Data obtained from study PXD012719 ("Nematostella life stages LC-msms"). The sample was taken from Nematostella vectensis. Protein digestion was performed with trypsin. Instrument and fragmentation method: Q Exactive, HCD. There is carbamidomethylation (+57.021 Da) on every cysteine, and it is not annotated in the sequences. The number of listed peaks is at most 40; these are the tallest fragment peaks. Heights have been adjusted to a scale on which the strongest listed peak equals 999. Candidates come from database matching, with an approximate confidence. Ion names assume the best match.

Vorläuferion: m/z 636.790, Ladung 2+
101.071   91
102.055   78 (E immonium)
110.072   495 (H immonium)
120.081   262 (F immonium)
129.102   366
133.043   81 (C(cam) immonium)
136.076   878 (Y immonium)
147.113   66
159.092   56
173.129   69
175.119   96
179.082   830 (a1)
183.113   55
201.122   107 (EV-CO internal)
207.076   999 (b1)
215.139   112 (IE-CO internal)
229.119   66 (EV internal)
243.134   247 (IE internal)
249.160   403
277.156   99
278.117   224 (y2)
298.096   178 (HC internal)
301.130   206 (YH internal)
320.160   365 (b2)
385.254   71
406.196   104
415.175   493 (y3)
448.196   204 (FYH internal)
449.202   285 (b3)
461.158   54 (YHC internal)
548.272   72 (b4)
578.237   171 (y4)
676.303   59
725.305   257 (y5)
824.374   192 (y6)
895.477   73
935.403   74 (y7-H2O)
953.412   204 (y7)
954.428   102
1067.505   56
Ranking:
- [Carbamyl]-YIEVFYHCV: 0.90
Chemical formula: C60H81N13O16S | Monoisotopic mass: 1271.5645 Da | Explained intensity: 80% | Cleavages seen: 7 of 8 | Protein match: SUEL-type lectin domain-containing protein (NEMVEDRAFT_v1g111951, A7SB49) | Residues: 292-300 | Organism: Nematostella vectensis | Order taken from the database: C8-V9